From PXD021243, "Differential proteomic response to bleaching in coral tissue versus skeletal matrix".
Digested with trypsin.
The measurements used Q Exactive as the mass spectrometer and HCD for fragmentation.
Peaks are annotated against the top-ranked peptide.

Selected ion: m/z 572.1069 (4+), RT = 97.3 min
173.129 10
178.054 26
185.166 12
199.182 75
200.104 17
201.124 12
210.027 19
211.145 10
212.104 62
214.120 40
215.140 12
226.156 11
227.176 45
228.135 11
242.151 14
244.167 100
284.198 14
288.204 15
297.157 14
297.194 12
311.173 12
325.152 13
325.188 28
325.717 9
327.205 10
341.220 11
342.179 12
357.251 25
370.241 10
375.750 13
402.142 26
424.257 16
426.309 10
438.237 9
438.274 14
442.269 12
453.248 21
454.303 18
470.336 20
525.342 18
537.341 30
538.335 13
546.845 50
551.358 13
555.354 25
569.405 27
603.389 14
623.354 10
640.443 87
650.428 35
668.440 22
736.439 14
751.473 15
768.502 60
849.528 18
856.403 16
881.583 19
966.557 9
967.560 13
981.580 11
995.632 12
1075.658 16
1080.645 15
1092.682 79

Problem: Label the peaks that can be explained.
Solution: 244.167 -> y2 +PK, 357.251 -> y3 +L, 470.336 -> y4 +L, 569.405 -> y5 +V, 640.443 -> y6 +A, 768.502 -> y7 +Q, 881.583 -> y8 +I, 995.632 -> y9 +N, 1092.682 -> y10 +P, 546.845 -> y10++, 603.389 -> y11++ +L, 227.176 -> b2 +LL, 454.303 -> b5 +AGV, 555.354 -> b6 +T, 668.440 -> b7 +I, 981.580 -> b11, 1080.645 -> b12 +V, 226.156 -> y2-H2O, 751.473 -> y7-NH3, 1075.658 -> y10-NH3, 538.335 -> y10-NH3++, 537.341 -> b6-H2O, 650.428 -> b7-H2O, 849.528 -> b9-H2O, 199.182 -> a2, 426.309 -> a5, 173.129 -> int. VT-CO, 200.104 -> int. AQ, 201.124 -> int. VT, 211.145 -> int. LP, 212.104 -> int. PN, 214.120 -> int. GGV, 215.140 -> int. TI, 228.135 -> int. NI, 242.151 -> int. IQ, 284.198 -> int. AVL, 325.188 -> int. LPN, 327.205 -> int. GGVL, 341.220 -> int. LAGV, 342.179 -> int. QGGV, 424.257 -> int. VLPN, 438.274 -> int. LPNI, 453.248 -> int. PNIQ, 623.354 -> int. PNIQAV

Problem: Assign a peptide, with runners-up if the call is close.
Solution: LLAGVTIAQGGVLPNIQAVLLPK
P(correct): 0.99

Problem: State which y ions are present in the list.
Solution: y2, y3, y4, y5, y6, y7, y8, y9, y10 and y11.

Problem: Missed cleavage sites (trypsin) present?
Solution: None present.